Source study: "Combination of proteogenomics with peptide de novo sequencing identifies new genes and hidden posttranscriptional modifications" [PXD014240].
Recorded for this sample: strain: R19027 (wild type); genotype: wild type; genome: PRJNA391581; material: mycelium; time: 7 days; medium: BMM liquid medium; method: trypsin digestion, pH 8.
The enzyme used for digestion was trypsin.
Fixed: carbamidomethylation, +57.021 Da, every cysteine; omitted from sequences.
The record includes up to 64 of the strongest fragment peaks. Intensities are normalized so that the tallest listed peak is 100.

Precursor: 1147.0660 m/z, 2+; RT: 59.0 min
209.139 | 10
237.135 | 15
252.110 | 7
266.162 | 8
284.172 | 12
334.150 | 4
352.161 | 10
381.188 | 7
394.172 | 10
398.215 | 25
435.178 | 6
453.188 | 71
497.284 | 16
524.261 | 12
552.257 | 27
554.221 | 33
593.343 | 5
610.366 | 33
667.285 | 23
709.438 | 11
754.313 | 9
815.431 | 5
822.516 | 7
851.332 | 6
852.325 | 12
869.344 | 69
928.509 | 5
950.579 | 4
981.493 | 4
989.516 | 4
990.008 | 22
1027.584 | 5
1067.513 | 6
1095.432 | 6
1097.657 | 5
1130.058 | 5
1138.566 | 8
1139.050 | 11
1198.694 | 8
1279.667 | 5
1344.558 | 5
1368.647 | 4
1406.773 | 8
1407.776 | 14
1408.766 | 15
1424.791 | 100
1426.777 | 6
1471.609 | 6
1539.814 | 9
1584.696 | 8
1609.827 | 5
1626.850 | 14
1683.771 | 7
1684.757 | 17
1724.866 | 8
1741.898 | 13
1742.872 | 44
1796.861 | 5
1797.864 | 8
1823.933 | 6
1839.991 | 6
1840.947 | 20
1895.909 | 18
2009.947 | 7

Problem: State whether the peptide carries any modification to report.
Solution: None to report.

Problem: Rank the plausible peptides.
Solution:
* WEHVDSDPETFQLVLVNHK - confident, 99%

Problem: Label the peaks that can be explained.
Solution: 209.14 (internal HV-CO); 237.14 (internal HV); 252.11 (internal NH); 266.16 (y2-H2O); 284.17 (y2); 352.16 (internal HVD); 381.19 (y3-NH3); 398.22 (y3); 435.18 (b3-H2O); 453.19 (b3); 497.28 (y4); 524.26 (a4); 552.26 (b4); 593.34 (y5-NH3); 610.37 (y5); 667.29 (b5); 709.44 (y6); 754.31 (b6); 822.52 (y7); 851.33 (b7-H2O); 869.34 (b7); 950.58 (y8); 989.52 (y17 2+); 1095.43 (b9); 1097.66 (y9); 1138.57 (parent-NH3 2+); 1198.69 (y10); 1406.77 (y12-H2O); 1407.78 (y12-NH3); 1424.79 (y12); 1471.61 (b12); 1539.81 (y13); 1584.70 (b13); 1609.83 (y14-NH3); 1626.85 (y14); 1683.77 (b14); 1724.87 (y15-NH3); 1741.90 (y15); 1796.86 (b15); 1797.86 (b15 M+1); 1823.93 (y16-NH3); 1840.95 (y16); 1895.91 (b16); 2009.95 (b17)

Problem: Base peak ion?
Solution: Peak at m/z 1424.791, assigned y12: the last 12 residues (PETFQLVLVNHK), charge 1+.

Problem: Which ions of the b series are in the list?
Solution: b3, b4, b5, b6, b7, b9, b12, b13, b14, b15, b16 and b17.

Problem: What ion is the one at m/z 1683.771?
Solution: The peak at m/z 1683.771 is assigned to b14, which represents the first 14 residues (WEHVDSDPETFQLV), charge 1+.